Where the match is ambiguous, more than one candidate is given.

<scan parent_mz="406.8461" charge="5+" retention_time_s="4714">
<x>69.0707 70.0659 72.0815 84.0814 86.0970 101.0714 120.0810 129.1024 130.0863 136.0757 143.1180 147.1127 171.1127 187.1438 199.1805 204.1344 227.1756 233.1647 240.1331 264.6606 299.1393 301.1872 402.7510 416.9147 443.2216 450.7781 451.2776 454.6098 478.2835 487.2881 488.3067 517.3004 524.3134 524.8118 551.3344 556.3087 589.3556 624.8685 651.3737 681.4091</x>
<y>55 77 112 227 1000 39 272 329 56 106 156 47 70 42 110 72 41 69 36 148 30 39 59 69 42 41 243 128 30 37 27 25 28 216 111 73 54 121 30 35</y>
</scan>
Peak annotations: 147.11 (y_1), 204.13 (y_2), 517.30 (y_5), 487.29 (y_9++), 551.33 (y_10++), 624.87 (y_11++), 416.91 (y_11+++), 681.41 (y_12++), 454.61 (y_12+++), 443.22 (b_5), 556.31 (b_6), 129.10 (y_1-H2O), 130.09 (y_1-NH3), 478.28 (y_9-H2O++), 240.13 (b_3-NH3), 120.08 (b_3-H2O++), 101.07 (a_2), 143.12 (internal GI-CO), 171.11 (internal GI), 199.18 (internal II-CO), 227.18 (internal II), 84.08 (imm K-NH3), 86.10 (imm L/I)
ID: GAKEGIILFKEKAKEALGK (0.99)
Modifications: none; Calculated monoisotopic mass: 2029.1936 Da; Mass error: +0.3 ppm; Protein's organism: Homo sapiens; Residues the ladder does not order: G1-G5, E11-K14, E15-L17

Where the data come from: Source species: Homo sapiens. Recorded for this sample: strain: U2OS; material: cells; method: SILAC labelling, Q Exactive. Digestion of the proteins employed trypsin. For these spectra the fragmentation method was HCD.